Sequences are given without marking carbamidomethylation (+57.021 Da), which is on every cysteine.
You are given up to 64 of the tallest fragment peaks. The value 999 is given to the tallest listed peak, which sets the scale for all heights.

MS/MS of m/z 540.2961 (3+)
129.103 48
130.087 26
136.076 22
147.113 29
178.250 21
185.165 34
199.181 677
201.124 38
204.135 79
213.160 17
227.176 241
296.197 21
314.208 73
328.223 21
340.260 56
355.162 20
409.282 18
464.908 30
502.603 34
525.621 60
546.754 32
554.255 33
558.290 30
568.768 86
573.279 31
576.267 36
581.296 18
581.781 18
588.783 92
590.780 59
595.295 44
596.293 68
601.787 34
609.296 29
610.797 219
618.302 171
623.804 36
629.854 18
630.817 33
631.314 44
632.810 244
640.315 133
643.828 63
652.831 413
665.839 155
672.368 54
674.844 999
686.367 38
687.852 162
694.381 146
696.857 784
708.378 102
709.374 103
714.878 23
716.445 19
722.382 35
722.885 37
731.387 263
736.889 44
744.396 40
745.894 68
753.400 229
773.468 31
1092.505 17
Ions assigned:
147.113	y1
204.135	y2
590.780	y12++
640.315	y13++
696.857	y14++
464.908	y14+++
753.400	y15++
502.603	y15+++
227.176	b2
340.260	b3
129.103	y1-H2O
130.087	y1-NH3
581.781	y12-H2O++
631.314	y13-H2O++
687.852	y14-H2O++
744.396	y15-H2O++
199.181	a2
296.197	int LVT-H2O
314.208	int LVT
Candidate: LILVTAITPTPAGEGK with a calcium ion in place of two protons (+37.947 Da) (unlocalised)
Reliability: long shot

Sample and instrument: Sample species: Moorella thermoacetica ATCC 39073. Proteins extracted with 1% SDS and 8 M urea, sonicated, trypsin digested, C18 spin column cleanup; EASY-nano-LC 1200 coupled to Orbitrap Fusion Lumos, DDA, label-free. Conditions of this sample: strain: ATCC 39073. Protein digestion was performed with trypsin. The instrument was Orbitrap Fusion Lumos, and the fragmentation method was HCD.